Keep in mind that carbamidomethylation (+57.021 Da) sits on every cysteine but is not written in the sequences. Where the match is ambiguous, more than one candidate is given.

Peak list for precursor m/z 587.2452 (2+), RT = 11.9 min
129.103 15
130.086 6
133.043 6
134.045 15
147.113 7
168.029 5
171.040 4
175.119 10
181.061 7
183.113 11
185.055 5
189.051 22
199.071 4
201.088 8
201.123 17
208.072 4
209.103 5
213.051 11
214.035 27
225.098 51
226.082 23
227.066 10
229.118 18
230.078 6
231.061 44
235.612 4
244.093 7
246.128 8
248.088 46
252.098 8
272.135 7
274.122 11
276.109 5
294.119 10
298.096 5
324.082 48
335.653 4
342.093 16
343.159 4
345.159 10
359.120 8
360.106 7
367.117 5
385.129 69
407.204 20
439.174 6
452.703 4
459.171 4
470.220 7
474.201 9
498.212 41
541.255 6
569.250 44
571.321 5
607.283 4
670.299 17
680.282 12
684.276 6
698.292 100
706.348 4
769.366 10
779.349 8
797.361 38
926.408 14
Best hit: SHCIAEVEND
Probability correct: 0.99
Modifications: only the fixed ones
Elemental formula: C46H72N14O20S
Explained intensity: 69%
Bonds covered: 8 of 9
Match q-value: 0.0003
Protein match: Albumin (ALB, P02768)
Location: 311-320
Specificity: one end was not made by the enzyme
Assigned peaks: [(133.043, "imm. C(cam)"), (134.045, "y_1"), (201.088, "int. AE"), (201.123, "int. EV-CO"), (225.098, "b_2"), (226.082, "int. EN-H2O"), (229.118, "int. EV"), (230.078, "y_2-H2O"), (231.061, "y_2-NH3"), (244.093, "int. EN"), (246.128, "int. CI-CO"), (248.088, "y_2"), (274.122, "int. CI"), (298.096, "int. HC"), (343.159, "int. VEN"), (345.159, "int. CIA"), (359.120, "y_3-H2O"), (360.106, "y_3-NH3"), (367.117, "b_3-H2O"), (385.129, "b_3"), (459.171, "y_4-NH3"), (470.220, "a_4"), (474.201, "int. CIAE"), (498.212, "b_4"), (541.255, "a_5"), (569.250, "b_5"), (670.299, "a_6"), (680.282, "b_6-H2O"), (698.292, "b_6"), (769.366, "a_7"), (779.349, "b_7-H2O"), (797.361, "b_7"), (926.408, "b_8")]

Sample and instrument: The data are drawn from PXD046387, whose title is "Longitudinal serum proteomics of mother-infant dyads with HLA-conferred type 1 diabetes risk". Sample organism: Homo sapiens. Conditions of this sample: material: cord blood serum; clinical group: HLA-conferred type 1 diabetes risk; time: birth. Peptides were generated by digestion with trypsin. For these measurements the instrument was Q Exactive HF and fragmentation was done by HCD.